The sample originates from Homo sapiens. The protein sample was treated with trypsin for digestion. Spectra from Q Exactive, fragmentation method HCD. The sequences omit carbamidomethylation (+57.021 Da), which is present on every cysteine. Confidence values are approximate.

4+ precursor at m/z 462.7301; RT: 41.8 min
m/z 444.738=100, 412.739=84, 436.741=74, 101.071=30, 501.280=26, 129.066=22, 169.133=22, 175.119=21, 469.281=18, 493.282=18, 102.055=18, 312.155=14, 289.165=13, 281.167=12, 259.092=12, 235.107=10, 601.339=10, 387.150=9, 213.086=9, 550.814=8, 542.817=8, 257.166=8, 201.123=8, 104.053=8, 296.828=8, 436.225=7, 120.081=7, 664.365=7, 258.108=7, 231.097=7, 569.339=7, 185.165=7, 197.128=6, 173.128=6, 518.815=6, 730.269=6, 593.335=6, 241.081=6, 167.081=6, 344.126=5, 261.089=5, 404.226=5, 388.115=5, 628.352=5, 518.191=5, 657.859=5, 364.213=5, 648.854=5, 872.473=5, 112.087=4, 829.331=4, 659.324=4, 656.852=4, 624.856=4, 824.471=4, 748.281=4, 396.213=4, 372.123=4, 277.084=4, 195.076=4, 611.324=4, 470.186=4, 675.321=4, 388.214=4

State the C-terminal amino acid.
It is arginine (R).

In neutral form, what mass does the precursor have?
By the relation M = (m/z − 1.00728) × 4, M is 1846.891 Da.

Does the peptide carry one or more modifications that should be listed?
Yes. Modification list: oxidation on M14.

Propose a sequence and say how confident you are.
GAEEMETVIPVDVM(ox)RR, probability 90% or GAEEM(ox)ETVIPVDVMRR, probability 10%
Too few site-determining ions to place the modification firmly.

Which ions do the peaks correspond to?
101.071 -> a2 | 102.055 -> imm. E | 104.053 -> imm. M | 112.087 -> imm. R-NH3 | 129.066 -> b2 | 175.119 -> y1 | 257.166 -> y4-CH4SO(2+) | 258.108 -> b3 | 289.165 -> y4(2+) | 296.828 -> y7(3+) | 312.155 -> int(PVD) | 364.213 -> y6-CH4SO(2+) | 387.150 -> b4 | 396.213 -> y6(2+) | 412.739 -> y7-CH4SO(2+) | 436.225 -> y7-NH3(2+) | 444.738 -> y7(2+) | 469.281 -> y8-CH4SO(2+) | 501.280 -> y8(2+) | 518.191 -> b5 | 518.815 -> y9-CH4SO(2+) | 550.814 -> y9(2+) | 569.339 -> y10-CH4SO(2+) | 601.339 -> y10(2+) | 628.352 -> y5-CH4SO | 656.852 -> y11-H2O(2+) | 675.321 -> y5-NH3 | 730.269 -> b7-H2O | 748.281 -> b7 | 824.471 -> y7-CH4SO | 829.331 -> b8-H2O

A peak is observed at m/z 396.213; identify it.
The peak at m/z 396.213 is the ion y6(2+), which here means the last 6 residues (VDVMRR), charge 2+.